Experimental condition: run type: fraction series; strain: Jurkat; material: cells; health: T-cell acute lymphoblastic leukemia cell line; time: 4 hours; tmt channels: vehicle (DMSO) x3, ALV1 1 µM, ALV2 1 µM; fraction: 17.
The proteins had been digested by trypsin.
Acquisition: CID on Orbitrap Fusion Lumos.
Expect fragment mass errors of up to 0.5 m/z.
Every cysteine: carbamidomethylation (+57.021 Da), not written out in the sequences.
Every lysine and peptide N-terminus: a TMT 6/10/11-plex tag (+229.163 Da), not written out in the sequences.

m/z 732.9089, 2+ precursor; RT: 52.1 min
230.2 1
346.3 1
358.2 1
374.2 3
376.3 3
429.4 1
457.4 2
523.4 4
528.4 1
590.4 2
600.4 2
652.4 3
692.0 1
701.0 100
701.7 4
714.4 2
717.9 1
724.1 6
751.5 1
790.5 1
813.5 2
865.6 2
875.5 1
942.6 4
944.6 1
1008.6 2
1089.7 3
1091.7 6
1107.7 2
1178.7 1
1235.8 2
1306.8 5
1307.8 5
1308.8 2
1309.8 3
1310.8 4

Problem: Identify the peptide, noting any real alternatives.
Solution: GSPENVEFK (0.99)

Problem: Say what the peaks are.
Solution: 724.1 (precursor-H2O++), 1091.7 (y7), 942.6 (b7), 523.4 (y2), 376.3 (y1), 1089.7 (b8), 652.4 (y3), 374.2 (b2), 865.6 (y5), 600.4 (b4), 813.5 (b6), 714.4 (b5)

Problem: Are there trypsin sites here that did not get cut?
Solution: None were missed.

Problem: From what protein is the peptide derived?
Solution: Signal-regulatory protein gamma (SIRPG, Q9P1W8), residues 125 to 133.

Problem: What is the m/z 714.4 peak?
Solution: At m/z 714.4: b5, corresponding to the first 5 residues (GSPEN), charge 1+.